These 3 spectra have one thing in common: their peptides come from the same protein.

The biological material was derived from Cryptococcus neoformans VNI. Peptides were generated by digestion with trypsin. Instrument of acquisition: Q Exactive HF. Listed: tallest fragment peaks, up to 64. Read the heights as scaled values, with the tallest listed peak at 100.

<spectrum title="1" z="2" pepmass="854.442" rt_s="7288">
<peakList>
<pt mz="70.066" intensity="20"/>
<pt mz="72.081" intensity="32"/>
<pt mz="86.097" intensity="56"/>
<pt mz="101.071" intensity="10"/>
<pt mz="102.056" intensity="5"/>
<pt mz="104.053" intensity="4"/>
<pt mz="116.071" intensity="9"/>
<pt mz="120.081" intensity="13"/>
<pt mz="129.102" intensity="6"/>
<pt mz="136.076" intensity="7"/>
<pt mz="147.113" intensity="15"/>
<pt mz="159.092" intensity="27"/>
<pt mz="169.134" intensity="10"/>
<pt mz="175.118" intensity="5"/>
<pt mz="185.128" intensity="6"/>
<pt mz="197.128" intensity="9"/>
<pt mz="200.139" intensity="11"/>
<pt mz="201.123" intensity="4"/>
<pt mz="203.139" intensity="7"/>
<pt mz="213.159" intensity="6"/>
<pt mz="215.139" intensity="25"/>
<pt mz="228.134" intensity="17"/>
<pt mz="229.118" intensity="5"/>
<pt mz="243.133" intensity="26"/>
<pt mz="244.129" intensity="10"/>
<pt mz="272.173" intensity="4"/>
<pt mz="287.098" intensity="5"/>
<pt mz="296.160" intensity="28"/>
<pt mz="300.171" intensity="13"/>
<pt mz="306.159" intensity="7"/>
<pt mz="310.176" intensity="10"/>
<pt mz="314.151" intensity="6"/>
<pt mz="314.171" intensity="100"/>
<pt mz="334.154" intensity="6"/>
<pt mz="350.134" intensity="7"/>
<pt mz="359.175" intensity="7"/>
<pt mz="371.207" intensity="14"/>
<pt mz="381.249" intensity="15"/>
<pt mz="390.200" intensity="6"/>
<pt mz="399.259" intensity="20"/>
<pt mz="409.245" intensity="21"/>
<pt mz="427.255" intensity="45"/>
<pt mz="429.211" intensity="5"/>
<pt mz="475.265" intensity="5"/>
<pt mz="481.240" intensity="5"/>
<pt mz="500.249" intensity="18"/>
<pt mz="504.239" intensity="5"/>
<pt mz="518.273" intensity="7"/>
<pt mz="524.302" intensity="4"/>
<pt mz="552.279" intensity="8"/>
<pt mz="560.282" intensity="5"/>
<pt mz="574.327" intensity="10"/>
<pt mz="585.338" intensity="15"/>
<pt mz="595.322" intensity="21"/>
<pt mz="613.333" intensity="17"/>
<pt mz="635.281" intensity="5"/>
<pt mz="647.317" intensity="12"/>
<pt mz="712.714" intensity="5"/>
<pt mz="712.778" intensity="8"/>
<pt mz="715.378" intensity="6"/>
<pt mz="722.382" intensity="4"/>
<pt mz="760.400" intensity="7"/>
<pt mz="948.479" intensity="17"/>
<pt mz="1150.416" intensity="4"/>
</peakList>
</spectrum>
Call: EIALWFPEGINQYK, 99%
Peak assignments: imm. P at 70.066, imm. L/I at 86.097, imm. Q at 101.071, a1 at 102.056, imm. F at 120.081, y1-H2O at 129.102, imm. Y at 136.076, y1 at 147.113, imm. W at 159.092, int IA at 185.128, int IN-CO at 200.139, a2 at 215.139, int IN at 228.134, b2 at 243.133, int LW-CO at 272.173, b3-H2O at 296.160, int LW at 300.171, int WF-CO at 306.159, y2 at 310.176, b3 at 314.171, int WF at 334.154, int ALW at 371.207, a4 at 399.259, b4-H2O at 409.245, b4 at 427.255, int ALWF at 518.273, y4 at 552.279, a5 at 585.338, b5-H2O at 595.322, b5 at 613.333, y6 at 722.382, b6 at 760.400, y8 at 948.479

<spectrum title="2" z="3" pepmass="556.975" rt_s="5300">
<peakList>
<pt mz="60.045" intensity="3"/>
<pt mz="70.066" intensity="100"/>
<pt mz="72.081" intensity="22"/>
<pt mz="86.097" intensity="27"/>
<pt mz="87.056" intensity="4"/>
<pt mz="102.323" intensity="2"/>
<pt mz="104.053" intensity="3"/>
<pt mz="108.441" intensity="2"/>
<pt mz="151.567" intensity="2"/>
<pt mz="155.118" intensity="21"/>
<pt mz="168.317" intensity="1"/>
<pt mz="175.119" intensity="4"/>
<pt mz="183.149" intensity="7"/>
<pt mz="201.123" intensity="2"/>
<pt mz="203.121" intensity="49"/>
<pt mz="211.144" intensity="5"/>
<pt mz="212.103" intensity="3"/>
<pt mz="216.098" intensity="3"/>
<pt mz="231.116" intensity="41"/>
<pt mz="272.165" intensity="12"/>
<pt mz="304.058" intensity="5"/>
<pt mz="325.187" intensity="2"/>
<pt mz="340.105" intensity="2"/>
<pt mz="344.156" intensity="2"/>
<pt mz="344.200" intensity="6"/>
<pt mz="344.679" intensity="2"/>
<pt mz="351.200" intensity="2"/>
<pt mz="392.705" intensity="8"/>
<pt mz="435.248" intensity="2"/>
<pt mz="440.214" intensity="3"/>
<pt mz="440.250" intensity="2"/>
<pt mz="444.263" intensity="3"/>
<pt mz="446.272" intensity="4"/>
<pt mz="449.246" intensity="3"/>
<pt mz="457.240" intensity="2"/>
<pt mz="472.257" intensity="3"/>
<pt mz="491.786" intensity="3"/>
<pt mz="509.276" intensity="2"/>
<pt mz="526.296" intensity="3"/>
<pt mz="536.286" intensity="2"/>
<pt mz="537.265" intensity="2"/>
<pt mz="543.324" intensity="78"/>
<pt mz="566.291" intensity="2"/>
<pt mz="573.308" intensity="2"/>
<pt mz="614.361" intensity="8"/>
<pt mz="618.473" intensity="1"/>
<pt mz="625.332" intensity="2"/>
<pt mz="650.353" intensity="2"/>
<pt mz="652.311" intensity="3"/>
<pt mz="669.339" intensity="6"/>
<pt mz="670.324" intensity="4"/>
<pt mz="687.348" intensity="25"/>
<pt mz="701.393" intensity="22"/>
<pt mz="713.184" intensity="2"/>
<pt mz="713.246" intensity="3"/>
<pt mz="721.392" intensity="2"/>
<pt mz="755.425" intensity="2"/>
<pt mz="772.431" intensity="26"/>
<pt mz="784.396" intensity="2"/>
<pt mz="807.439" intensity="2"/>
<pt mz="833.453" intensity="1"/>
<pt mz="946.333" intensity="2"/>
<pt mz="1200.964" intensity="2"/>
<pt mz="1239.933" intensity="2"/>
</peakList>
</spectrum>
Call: VMLGATNPLASAPGTIR, 99%
Peak assignments: imm. S at 60.045, imm. P at 70.066, imm. V at 72.081, imm. L/I at 86.097, imm. N at 87.056, imm. M at 104.053, y1 at 175.119, int PL-CO at 183.149, a2 at 203.121, int PL at 211.144, int NP at 212.103, int TN at 216.098, b2 at 231.116, y5^2 at 272.165, int NPL at 325.187, int GATN at 344.156, b3 at 344.200, y7^2 at 351.200, int PLASA at 440.250, a5 at 444.263, y4 at 446.272, b5 at 472.257, y10^2 at 491.786, y5-NH3 at 526.296, y5 at 543.324, b6 at 573.308, y6 at 614.361, b7-H2O at 669.339, b7-NH3 at 670.324, b7 at 687.348, y7 at 701.393, y8 at 772.431, b8 at 784.396

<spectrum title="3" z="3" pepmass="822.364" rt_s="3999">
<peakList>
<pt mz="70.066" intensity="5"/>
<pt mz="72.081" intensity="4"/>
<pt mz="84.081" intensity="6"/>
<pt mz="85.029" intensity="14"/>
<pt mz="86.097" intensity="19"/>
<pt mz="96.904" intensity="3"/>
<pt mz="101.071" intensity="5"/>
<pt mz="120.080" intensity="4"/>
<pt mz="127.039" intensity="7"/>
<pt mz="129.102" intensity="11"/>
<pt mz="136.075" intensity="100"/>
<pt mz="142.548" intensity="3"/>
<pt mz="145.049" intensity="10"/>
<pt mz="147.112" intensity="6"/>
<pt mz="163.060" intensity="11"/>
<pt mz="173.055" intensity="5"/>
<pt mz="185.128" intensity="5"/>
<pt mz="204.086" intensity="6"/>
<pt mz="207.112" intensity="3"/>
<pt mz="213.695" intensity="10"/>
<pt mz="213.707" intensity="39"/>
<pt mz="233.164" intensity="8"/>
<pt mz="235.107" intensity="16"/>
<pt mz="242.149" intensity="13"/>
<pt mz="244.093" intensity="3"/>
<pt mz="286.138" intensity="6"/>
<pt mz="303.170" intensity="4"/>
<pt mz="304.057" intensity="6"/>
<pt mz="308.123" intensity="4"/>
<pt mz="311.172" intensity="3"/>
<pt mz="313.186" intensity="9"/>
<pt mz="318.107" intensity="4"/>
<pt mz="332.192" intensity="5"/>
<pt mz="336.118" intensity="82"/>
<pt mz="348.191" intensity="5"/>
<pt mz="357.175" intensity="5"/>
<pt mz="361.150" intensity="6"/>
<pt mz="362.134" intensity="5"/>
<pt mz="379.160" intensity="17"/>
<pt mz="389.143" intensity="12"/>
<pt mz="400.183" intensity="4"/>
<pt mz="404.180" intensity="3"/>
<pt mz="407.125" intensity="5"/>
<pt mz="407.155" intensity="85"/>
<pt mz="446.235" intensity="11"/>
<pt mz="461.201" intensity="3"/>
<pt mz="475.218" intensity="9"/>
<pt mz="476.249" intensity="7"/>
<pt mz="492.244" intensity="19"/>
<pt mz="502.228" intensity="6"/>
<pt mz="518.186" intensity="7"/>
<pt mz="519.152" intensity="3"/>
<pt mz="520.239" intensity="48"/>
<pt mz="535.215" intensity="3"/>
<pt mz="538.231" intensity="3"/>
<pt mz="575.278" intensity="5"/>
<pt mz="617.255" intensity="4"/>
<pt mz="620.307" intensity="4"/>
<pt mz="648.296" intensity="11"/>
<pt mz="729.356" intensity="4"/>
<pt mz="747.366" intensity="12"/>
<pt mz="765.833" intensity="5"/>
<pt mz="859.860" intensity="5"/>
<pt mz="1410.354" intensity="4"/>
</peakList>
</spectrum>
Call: GDYALQVGMNVC(+57.02)HGSDSVENGQK, 99%
Peak assignments: imm. V at 72.081, imm. K-NH3 at 84.081, imm. L/I at 86.097, imm. Q at 101.071, y1-H2O at 129.102, imm. Y at 136.075, y1 at 147.112, b2 at 173.055, int AL at 185.128, int YA-CO at 207.112, int YA at 235.107, int LQ at 242.149, int EN at 244.093, a3 at 308.123, int ALQ at 313.186, b3-H2O at 318.107, y3 at 332.192, b3 at 336.118, int YAL at 348.191, a4 at 379.160, b4-H2O at 389.143, int VENG at 400.183, b4 at 407.155, y4 at 446.235, int YALQ at 476.249, a5 at 492.244, b5-H2O at 502.228, b5 at 520.239, y5 at 575.278, a6 at 620.307, b6 at 648.296, b7-H2O at 729.356, b7 at 747.366, y14^2 at 765.833, y16^2 at 859.860

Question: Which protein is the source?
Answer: Nucleoside diphosphate kinase (CNAG_02285, J9VM42).

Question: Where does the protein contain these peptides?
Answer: VMLGATNPLASAPGTIR (89-105), GDYALQVGMNVCHGSDSVENGQK (106-128), EIALWFPEGINQYK (129-142).

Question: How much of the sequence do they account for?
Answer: 36% of the sequence (54 out of 152 residues).